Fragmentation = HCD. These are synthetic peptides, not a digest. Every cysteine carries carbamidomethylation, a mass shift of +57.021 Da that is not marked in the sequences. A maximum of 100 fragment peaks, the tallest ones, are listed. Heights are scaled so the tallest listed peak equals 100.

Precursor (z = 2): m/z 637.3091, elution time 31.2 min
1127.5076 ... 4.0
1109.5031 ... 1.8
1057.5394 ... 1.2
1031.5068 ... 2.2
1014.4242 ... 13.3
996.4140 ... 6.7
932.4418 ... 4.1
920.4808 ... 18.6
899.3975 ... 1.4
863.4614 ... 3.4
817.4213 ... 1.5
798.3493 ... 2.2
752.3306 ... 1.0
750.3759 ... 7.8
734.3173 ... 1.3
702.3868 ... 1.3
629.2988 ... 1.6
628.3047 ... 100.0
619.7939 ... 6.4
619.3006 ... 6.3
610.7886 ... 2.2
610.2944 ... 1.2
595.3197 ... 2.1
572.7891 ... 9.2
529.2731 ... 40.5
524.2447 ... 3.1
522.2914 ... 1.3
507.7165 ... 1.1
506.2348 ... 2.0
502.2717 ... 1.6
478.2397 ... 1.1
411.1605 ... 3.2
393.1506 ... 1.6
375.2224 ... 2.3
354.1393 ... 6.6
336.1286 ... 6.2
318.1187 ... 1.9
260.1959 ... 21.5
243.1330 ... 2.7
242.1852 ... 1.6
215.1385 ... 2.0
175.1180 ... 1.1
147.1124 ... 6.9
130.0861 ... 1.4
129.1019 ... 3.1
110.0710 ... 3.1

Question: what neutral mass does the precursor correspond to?
In daltons, 1272.604, from (m/z − 1.00728) × 2.

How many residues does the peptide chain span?
Residues: 11.

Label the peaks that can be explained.
147.1124 y1+, 260.1959 y2+, 375.2224 y3+, 522.2914 y4+, 750.3759 y6+, 863.4614 y7+, 920.4808 y8+, 1057.5394 y9+, 529.2731 y9++, 572.7891 y10++, 354.1393 b3+, 411.1605 b4+, 524.2447 b5+, 752.3306 b7+, 899.3975 b8+, 1014.4242 b9+, 507.7165 b9++, 1127.5076 b10+, 129.1019 y1-H2O+, 130.0861 y1-NH3+, 242.1852 y2-H2O+, 619.3006 y5-NH3+, 336.1286 b3-H2O+, 393.1506 b4-H2O+, 506.2348 b5-H2O+, 734.3173 b7-H2O+, 996.4140 b9-H2O+, 1109.5031 b10-H2O+, 628.3047 parent-H2O++, 110.0710 H immonium

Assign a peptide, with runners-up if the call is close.
  ESHGINNFDLK, high